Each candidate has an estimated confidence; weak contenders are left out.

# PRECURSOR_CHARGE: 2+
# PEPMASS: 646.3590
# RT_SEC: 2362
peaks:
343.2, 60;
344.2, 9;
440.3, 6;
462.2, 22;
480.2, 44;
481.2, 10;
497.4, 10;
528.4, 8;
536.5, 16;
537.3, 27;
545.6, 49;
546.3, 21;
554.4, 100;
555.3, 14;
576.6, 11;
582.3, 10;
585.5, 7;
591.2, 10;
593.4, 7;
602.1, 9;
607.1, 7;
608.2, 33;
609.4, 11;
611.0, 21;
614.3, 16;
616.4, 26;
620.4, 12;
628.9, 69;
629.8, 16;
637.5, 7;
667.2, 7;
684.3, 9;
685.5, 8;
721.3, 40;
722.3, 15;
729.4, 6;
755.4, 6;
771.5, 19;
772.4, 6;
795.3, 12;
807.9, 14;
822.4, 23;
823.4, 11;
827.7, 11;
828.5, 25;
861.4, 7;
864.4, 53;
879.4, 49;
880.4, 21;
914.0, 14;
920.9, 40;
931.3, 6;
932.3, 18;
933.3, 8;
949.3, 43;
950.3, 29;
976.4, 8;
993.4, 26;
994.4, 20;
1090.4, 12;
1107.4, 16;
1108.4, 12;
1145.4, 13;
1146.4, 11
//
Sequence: ALNNGTLQHPVK
Match probability: 0.99
Lower-ranked matches: none in contention
Theoretical neutral mass: 1290.7044 Da
Backbone bonds with an ion: 10 of 11
Observed mass: 1290.703 Da
Interpreted peaks: y3 at 343.2, y8^2+ at 440.3, y4-H2O at 462.2, y4 at 480.2, y4 iso1 at 481.2, y9^2+ at 497.4, y10^2+ at 554.4, y5-NH3 at 591.2, y5 at 608.2, y5 iso1 at 609.4, y11^2+ at 611.0, p-H2O^2+ at 637.5, b7-NH3 at 667.2, b7 at 684.3, y6 at 721.3, y6 iso1 at 722.3, b8-NH3 at 795.3, y7 at 822.4, y7 iso1 at 823.4, y8-H2O at 861.4, y8 at 879.4, y8 iso1 at 880.4, b9-H2O at 931.3, b9-NH3 at 932.3, b9-NH3 iso1 at 933.3, b9 at 949.3, b9 iso1 at 950.3, y9-NH3 at 976.4, y9 at 993.4, y9 iso1 at 994.4, y10 at 1107.4, y10 iso1 at 1108.4, b11 at 1145.4, b11 iso1 at 1146.4

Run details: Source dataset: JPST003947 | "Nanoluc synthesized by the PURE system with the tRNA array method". The sample: material: in vitro translated Nanoluc protein. Protease used: trypsin. Measured on LTQ Orbitrap Velos (CID). Fragment tolerance: 0.5 m/z.